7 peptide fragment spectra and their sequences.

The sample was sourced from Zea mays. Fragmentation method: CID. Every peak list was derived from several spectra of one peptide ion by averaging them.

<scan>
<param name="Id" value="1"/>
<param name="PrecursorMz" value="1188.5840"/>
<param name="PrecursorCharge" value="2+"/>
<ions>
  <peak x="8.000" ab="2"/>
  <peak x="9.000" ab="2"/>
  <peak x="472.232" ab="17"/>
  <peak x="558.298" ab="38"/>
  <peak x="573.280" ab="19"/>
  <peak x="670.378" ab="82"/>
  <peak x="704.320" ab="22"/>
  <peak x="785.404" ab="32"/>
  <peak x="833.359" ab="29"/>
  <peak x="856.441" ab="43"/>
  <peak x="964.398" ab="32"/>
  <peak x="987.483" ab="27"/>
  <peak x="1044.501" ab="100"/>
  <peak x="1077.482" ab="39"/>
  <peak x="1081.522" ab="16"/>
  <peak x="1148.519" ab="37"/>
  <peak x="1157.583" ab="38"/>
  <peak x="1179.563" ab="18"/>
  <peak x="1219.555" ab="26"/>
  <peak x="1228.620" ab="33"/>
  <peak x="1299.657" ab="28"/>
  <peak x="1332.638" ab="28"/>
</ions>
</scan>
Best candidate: VDKETMEMLAALGMADLPGVER [99%]
Theoretical neutral mass: 2375.1535 Da
Intensity explained: 94%
Explained peaks: 1044.501 -> y10+ | 670.378 -> y6+ | 856.441 -> y8+ | 1077.482 -> b9+ | 1157.583 -> y11+ | 1148.519 -> b10+ | 1228.620 -> y12+ | 785.404 -> y7+ | 964.398 -> b8+ | 833.359 -> b7+ | 1332.638 -> b12+ | 1299.657 -> y13+ | 987.483 -> y9+ | 1219.555 -> b11+ | 704.320 -> b6+ | 573.280 -> b5+ | 1179.563 -> p-H2O++ | 472.232 -> b4+ | 1081.522 -> y20++

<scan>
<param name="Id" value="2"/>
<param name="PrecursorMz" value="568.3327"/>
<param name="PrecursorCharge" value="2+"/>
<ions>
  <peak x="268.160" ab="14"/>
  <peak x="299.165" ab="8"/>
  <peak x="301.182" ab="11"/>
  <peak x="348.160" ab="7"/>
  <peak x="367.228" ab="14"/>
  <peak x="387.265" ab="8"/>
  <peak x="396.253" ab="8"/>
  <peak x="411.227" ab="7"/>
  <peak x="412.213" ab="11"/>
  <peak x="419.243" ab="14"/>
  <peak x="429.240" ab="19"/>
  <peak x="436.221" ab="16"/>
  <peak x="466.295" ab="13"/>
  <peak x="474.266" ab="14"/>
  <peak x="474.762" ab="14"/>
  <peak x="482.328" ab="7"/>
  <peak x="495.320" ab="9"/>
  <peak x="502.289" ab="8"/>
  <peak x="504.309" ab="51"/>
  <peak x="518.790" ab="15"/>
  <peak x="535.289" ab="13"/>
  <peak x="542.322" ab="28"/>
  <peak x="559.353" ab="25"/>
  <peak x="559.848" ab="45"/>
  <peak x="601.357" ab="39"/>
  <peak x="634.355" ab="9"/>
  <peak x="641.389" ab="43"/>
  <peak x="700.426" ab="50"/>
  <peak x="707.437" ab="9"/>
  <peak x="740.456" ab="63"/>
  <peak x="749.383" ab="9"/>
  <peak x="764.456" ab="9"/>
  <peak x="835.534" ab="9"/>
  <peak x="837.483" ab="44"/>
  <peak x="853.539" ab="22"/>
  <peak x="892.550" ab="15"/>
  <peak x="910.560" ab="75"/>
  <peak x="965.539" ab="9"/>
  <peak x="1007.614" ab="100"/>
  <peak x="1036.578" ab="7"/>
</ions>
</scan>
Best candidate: VAQHVVDVLR [99%]
Theoretical neutral mass: 1134.6509 Da
Intensity explained: 32%
Explained peaks: 700.426 -> y6+ | 837.483 -> y7+ | 601.357 -> y5+ | 436.221 -> b4+ | 518.790 -> y9++ | 474.762 -> y8-NH3++ | 419.243 -> y7++ | 474.266 -> y8-H2O++ | 535.289 -> b5+ | 301.182 -> y5++ | 965.539 -> y8+ | 749.383 -> b7+ | 634.355 -> b6+ | 387.265 -> y3+ | 299.165 -> b3+ | 502.289 -> y4+ | 1036.578 -> y9+

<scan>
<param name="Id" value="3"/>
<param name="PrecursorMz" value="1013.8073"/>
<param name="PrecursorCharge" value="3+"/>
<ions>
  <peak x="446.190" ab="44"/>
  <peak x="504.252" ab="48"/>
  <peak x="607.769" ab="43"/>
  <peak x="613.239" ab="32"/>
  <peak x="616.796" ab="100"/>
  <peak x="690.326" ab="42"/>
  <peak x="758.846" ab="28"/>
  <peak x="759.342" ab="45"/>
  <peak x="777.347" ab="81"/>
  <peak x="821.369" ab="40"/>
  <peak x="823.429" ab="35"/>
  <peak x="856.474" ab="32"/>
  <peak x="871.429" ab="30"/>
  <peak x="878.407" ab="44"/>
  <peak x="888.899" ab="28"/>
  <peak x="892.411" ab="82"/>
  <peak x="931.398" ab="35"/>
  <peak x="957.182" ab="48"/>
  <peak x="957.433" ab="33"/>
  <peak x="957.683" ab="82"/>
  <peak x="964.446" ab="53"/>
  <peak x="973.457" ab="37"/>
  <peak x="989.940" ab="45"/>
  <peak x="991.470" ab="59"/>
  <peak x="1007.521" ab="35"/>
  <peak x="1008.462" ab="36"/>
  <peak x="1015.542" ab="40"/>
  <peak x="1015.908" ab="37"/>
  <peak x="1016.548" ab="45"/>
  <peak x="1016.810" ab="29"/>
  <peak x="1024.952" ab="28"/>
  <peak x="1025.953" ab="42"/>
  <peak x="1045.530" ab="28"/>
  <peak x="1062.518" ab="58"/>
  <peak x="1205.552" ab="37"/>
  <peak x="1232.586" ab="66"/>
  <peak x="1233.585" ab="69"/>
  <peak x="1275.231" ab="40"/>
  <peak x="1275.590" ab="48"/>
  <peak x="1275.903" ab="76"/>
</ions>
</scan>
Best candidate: VSVC(+57.02)PSFTIASGGPSSSGEPTAAAMWDEIK [90%]
Theoretical neutral mass: 3038.4001 Da
Intensity explained: 47%
Explained peaks: 616.796 -> y11++ | 892.411 -> y7+ | 777.347 -> b7+ | 1233.585 -> y11+ isotope | 1232.586 -> y11+ | 991.470 -> b9+ | 1062.518 -> b10+ | 504.252 -> y4+ | 759.342 -> b7-H2O+ | 878.407 -> b8+ | 690.326 -> y5+ | 821.369 -> y6+ | 973.457 -> b9-H2O+ | 1205.552 -> y24++ | 1024.952 -> y21++ | 888.899 -> y17++

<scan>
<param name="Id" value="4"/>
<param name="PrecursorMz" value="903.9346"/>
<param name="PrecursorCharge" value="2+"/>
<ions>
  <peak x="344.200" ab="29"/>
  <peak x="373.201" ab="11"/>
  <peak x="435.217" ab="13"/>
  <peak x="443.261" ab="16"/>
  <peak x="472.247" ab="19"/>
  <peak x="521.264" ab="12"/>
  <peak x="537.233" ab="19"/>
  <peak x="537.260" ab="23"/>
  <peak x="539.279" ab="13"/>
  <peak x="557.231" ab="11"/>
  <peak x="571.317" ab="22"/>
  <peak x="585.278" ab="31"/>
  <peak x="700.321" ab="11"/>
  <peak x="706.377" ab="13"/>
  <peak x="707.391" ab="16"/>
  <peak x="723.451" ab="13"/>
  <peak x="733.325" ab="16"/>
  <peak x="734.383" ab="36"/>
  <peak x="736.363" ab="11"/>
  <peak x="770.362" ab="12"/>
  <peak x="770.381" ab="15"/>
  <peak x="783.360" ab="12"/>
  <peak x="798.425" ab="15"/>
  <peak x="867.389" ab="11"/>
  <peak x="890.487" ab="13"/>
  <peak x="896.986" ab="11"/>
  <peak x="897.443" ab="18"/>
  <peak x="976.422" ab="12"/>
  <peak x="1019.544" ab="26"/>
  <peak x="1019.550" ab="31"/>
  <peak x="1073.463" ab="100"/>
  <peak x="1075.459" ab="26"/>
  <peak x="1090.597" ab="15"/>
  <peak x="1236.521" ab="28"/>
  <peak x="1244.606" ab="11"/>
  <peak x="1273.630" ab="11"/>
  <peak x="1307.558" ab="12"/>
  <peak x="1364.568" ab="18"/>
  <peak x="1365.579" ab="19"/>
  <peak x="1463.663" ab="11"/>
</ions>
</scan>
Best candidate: VMLVGAYPFEDPDEPK [99%]
Theoretical neutral mass: 1805.8546 Da
Intensity explained: 49%
Explained peaks: 1073.463 -> y9+ | 734.383 -> b7+ | 585.278 -> y5+ | 344.200 -> b3+ | 1236.521 -> y10+ | 571.317 -> b6+ | 1365.579 -> y12+ isotope | 537.233 -> y9++ | 1364.568 -> y12+ | 443.261 -> b4+ | 706.377 -> a7+ | 1307.558 -> y11+ | 976.422 -> y8+ | 1463.663 -> y13+ | 373.201 -> y3+

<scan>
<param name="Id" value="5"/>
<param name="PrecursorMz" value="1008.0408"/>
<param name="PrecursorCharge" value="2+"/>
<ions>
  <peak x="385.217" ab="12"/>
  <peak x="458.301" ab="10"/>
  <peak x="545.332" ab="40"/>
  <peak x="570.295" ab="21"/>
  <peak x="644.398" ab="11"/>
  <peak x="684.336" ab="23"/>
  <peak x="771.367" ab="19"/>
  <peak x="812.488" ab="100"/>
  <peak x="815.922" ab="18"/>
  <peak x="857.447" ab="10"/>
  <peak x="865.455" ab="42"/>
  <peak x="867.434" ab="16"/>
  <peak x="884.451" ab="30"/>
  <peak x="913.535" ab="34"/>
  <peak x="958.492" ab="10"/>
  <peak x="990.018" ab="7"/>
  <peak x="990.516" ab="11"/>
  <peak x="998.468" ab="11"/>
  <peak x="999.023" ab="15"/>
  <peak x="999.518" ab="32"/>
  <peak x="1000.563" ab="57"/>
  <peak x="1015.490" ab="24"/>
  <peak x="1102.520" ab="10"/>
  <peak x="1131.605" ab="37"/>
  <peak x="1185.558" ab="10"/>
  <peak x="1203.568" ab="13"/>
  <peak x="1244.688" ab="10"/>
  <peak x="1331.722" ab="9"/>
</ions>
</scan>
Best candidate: VWVGQNSLMSTPAVSAVIR [99%]
Theoretical neutral mass: 2014.0670 Da
Intensity explained: 93%
Explained peaks: 812.488 -> y8+ | 1000.563 -> y10+ | 865.455 -> y17++ | 545.332 -> y5+ | 1131.605 -> y11+ | 913.535 -> y9+ | 999.518 -> p-NH3++ | 884.451 -> b8+ | 1015.490 -> b9+ | 684.336 -> b6+ | 570.295 -> b5+ | 771.367 -> b7+ | 815.922 -> y16++ | 999.023 -> p-H2O++ | 1203.568 -> b11+ | 385.217 -> b3+ | 998.468 -> b9-NH3+ | 644.398 -> y6+ | 1244.688 -> y12+ | 1102.520 -> b10+ | 1185.558 -> b11-H2O+ | 458.301 -> y4+ | 958.492 -> y18++ | 1331.722 -> y13+

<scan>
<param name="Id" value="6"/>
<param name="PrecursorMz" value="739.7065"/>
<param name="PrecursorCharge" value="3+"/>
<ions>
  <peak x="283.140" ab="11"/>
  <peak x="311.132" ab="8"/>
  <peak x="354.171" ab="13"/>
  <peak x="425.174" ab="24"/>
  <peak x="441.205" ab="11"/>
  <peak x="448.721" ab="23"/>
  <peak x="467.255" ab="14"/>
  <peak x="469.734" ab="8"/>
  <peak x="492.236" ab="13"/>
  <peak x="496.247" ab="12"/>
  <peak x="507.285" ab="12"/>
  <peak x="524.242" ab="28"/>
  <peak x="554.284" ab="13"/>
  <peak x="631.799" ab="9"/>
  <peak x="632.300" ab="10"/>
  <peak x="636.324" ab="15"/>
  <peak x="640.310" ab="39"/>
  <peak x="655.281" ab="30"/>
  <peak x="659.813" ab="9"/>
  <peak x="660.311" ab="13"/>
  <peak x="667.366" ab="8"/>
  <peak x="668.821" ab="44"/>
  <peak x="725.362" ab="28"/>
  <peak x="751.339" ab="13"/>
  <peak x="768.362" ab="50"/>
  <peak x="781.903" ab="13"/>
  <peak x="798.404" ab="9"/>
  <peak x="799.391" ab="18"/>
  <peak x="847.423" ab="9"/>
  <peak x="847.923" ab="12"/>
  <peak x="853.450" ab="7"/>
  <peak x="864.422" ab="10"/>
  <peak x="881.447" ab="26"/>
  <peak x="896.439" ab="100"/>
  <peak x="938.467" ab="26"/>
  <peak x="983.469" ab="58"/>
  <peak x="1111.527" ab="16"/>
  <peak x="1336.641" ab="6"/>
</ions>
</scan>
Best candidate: YFNVMILGPAQSPYEGGVFK [99%]
Theoretical neutral mass: 2216.0976 Da
Intensity explained: 92%
Explained peaks: 896.439 -> y8+ | 983.469 -> y9+ | 768.362 -> b6+ | 668.821 -> y13++ | 640.310 -> y12++ | 655.281 -> b5+ | 524.242 -> b4+ | 725.362 -> y14++ | 881.447 -> b7+ | 938.467 -> b8+ | 425.174 -> b3+ | 448.721 -> y8++ | 799.391 -> y7+ | 1111.527 -> y10+ | 636.324 -> y6+ | 354.171 -> int GPAQ | 751.339 -> b6-NH3+ | 660.311 -> y13-NH3++ | 492.236 -> y9++ | 781.903 -> y15++ | 496.247 -> a4+ | 507.285 -> y5+ | 847.923 -> y16++ isotope | 283.140 -> a2+ | 864.422 -> b7-NH3+ | 632.300 -> y12-NH3++ isotope | 631.799 -> y12-NH3++ | 847.423 -> y16++ | 659.813 -> y13-H2O++ | 311.132 -> b2+ | 853.450 -> a7+ | 1336.641 -> y13+

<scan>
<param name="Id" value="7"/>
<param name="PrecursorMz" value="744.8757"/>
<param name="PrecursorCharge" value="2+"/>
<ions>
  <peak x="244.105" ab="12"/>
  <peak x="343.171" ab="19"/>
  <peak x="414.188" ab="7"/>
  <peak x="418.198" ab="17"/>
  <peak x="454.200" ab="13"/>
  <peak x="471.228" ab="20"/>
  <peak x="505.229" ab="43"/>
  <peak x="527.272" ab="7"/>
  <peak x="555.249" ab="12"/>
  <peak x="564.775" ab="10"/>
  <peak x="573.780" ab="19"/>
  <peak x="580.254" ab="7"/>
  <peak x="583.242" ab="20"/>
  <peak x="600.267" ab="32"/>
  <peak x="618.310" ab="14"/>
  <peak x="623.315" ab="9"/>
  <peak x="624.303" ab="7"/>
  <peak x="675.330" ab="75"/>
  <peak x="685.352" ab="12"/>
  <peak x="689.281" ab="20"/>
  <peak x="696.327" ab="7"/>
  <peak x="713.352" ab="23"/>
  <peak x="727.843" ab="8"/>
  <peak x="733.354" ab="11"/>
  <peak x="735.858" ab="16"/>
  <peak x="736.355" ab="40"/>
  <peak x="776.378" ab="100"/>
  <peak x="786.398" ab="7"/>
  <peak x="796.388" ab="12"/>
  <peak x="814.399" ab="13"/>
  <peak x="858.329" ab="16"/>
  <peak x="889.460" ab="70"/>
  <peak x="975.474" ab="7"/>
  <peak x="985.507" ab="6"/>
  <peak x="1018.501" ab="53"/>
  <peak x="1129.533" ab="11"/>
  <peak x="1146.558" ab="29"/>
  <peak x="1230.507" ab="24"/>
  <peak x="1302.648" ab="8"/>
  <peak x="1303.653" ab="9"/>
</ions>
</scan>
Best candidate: WGVQELTGLSGEGR [99%]
Theoretical neutral mass: 1487.7369 Da
Intensity explained: 85%
Explained peaks: 776.378 -> y8+ | 675.330 -> y7+ | 889.460 -> y9+ | 1018.501 -> y10+ | 505.229 -> y5+ | 736.355 -> p-NH3++ | 600.267 -> b5+ | 1146.558 -> y11+ | 713.352 -> b6+ | 471.228 -> b4+ | 583.242 -> b5-NH3+ | 343.171 -> b3+ | 573.780 -> y11++ | 418.198 -> y4+ | 735.858 -> p-H2O++ | 618.310 -> y6+ | 454.200 -> b4-NH3+ | 814.399 -> b7+ | 685.352 -> a6+ | 796.388 -> b7-H2O+ | 244.105 -> b2+ | 1129.533 -> y11-NH3+ | 564.775 -> y11-H2O++ | 1303.653 -> y13+ isotope | 623.315 -> y12++ | 1302.648 -> y13+ | 696.327 -> b6-NH3+ | 786.398 -> a7+ | 414.188 -> int GVQE